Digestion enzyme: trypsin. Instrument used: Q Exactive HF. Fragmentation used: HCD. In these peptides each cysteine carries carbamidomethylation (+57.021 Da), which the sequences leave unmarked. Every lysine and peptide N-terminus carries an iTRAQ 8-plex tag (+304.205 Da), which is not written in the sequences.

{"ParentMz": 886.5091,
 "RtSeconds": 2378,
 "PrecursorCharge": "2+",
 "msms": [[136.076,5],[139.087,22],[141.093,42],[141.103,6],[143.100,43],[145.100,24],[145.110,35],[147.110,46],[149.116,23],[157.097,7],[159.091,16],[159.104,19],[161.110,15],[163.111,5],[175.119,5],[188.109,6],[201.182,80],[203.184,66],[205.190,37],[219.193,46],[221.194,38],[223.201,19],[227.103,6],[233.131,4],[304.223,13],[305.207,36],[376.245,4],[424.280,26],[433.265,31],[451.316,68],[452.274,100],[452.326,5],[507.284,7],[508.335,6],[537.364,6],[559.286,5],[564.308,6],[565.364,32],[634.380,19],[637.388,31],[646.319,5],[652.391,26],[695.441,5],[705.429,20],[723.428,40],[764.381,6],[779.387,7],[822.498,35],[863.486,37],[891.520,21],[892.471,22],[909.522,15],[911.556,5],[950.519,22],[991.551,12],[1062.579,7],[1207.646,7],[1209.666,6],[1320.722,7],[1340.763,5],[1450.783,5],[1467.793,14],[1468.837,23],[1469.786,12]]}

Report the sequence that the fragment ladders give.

The neutral mass of the precursor (m/z 886.5091, 2+) is 1771.004 Da.

y series, read from the C-terminus, starting from water plus a proton (19.018):
y1 451.316: +432.298 = K(+304.21)
y2 637.388: +186.072 = W
y4 863.486: +226.098 = a mass that would fit E + P
y5 950.519: +87.033 = S
y? 1207.646: +257.127 = a mass that would fit A + W
y? 1320.722: +113.076 = L/I
The last y ion falls 451.29 short of MH+, which corresponds to F with the terminal +304.21

b ladder, starting at 1.007 for a proton, read from the N-terminus:
b1 452.274: +451.267 = F with the terminal +304.21
b2 565.364: +113.090 = L/I
b3 652.391: +87.027 = S
b4 723.428: +71.037 = A
b5 822.498: +99.070 = V
b6 909.522: +87.024 = S

Reading, N- to C-terminus: FLSAVS[226.098]WK (unresolved stretches are given as masses). Read L as L or I.

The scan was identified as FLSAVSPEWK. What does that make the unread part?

PE accounts for the 226.098 gap (calc. 226.095).
The peptide's calculated mass is 1771.013 Da.

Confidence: 0.99
Fragment annotation: imm(W) (159.09), cleaved tag (305.21), a1+ (424.28), y1+ (451.32), b1+ (452.27), a2+ (537.36), b2+ (565.36), b3-H2O+ (634.38), y2+ (637.39), b3+ (652.39), b4-H2O+ (705.43), b4+ (723.43), b5+ (822.50), y4+ (863.49), b6-H2O+ (891.52), b6+ (909.52), y5+ (950.52), y8+ (1207.65), y9+ (1320.72)